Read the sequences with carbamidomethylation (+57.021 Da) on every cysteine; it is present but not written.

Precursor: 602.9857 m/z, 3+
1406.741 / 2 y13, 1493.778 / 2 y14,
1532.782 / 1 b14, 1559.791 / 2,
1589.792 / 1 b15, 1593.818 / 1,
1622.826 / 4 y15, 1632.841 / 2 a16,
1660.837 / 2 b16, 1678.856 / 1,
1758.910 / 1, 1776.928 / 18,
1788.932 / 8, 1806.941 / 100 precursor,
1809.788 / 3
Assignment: ALESPERPFLAILGGAK + a calcium ion in place of two protons (+37.947 Da) (site open) (tentative)

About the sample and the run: The sample was obtained from Homo sapiens. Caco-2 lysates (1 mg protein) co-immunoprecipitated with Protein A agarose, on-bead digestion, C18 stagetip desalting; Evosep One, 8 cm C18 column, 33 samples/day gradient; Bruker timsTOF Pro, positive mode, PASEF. Cleavage enzyme: trypsin. Charge deconvolution was applied to those fragments whose charge was readable.